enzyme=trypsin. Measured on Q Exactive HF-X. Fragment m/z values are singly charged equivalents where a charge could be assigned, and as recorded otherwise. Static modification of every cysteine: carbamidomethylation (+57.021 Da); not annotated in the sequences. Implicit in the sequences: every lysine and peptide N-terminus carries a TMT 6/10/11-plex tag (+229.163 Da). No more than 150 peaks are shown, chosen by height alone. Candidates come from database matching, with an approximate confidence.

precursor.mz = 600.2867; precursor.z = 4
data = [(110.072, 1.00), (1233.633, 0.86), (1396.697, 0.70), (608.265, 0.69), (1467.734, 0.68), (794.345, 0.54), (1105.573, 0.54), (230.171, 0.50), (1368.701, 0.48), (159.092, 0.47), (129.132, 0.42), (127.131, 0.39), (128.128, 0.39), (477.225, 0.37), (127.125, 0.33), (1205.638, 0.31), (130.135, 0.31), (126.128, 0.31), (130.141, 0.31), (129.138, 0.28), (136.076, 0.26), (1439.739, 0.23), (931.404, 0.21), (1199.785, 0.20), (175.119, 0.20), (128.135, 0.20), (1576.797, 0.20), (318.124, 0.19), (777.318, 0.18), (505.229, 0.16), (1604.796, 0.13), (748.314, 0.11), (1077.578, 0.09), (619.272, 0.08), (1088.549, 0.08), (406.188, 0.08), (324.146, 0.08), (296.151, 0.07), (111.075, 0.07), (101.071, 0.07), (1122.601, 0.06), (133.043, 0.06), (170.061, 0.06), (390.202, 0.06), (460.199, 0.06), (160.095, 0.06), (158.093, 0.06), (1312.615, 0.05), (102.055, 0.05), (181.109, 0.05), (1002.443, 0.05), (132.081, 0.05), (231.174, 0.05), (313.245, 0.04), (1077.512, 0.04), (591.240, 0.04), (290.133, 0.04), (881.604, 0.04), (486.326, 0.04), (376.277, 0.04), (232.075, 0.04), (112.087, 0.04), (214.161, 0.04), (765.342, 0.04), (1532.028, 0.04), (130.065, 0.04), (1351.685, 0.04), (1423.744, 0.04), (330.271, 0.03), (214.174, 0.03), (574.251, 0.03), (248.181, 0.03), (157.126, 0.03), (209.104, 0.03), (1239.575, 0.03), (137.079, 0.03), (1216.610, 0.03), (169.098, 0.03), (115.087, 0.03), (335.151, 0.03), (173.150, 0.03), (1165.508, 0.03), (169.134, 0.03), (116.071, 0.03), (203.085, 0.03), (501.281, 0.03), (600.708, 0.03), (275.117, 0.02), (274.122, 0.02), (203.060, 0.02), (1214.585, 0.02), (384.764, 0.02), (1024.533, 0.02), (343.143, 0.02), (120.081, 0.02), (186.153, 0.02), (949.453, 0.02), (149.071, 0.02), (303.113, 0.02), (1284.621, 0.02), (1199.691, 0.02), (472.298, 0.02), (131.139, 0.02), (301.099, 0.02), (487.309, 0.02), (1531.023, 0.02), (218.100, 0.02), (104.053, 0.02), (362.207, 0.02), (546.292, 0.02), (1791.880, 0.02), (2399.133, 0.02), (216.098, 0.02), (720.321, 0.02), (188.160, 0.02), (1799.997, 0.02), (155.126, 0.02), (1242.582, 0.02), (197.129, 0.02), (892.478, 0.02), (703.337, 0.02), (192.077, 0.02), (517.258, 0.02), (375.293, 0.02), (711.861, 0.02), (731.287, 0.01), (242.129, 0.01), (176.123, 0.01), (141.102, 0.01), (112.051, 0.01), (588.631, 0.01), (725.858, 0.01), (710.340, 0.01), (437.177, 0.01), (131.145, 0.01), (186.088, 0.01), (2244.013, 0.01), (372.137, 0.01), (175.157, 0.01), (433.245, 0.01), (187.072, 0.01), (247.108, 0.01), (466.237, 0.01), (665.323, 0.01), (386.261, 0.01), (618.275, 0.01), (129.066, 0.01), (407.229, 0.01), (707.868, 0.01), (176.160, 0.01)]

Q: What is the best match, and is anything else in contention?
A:
  CDNEKQYAHWMAACR, almost certain, 99%

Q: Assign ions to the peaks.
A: 101.071 (Imm-Q) | 102.055 (Imm-E) | 104.053 (Imm-M) | 110.072 (Imm-H) | 111.075 (Imm-H isotope) | 112.087 (Imm-R-NH3) | 126.128 (reporter) | 127.125 (reporter) | 127.131 (reporter) | 128.128 (reporter) | 128.135 (reporter) | 129.132 (reporter) | 129.138 (reporter) | 130.135 (reporter) | 130.141 (reporter) | 131.139 (reporter) | 131.145 (reporter) | 133.043 (Imm-C(cam)) | 136.076 (Imm-Y) | 137.079 (Imm-Y isotope) | 158.093 (y1-NH3) | 159.092 (Imm-W) | 160.095 (Imm-W isotope) | 175.119 (y1) | 176.123 (y1 isotope) | 181.109 (internal AH-CO) | 203.085 (internal MA) | 209.104 (internal AH) | 230.171 (tag ion) | 231.174 (tag ion isotope) | 232.075 (internal AC) | 274.122 (internal MAA) | 296.151 (internal HW-CO) | 303.113 (internal AAC) | 318.124 (y2-NH3) | 324.146 (internal HW) | 335.151 (y2) | 362.207 (a1) | 390.202 (b1) | 406.188 (y3) | 460.199 (y4-NH3) | 477.225 (y4) | 486.326 (internal KQ) | 487.309 (internal EK) | 505.229 (b2) | 591.240 (y5-NH3) | 608.265 (y5) | 619.272 (b3) | 720.321 (a4) | 725.858 (b8-NH3++) | 731.287 (b4-NH3) | 748.314 (b4) | 777.318 (y6-NH3) | 794.345 (y6) | 931.404 (y7) | 1002.443 (y8) | 1077.578 (a5) | 1088.549 (b5-NH3) | 1105.573 (b5) | 1165.508 (y9) | 1205.638 (a6) | 1216.610 (b6-NH3) | 1233.633 (b6) | 1368.701 (a7) | 1396.697 (b7) | 1439.739 (a8) | 1467.734 (b8) | 1576.797 (a9) | 1604.796 (b9)

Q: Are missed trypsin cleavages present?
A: 1 skipped, after K5.

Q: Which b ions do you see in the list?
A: b1, b2, b3, b4, b5, b6, b7, b8 and b9.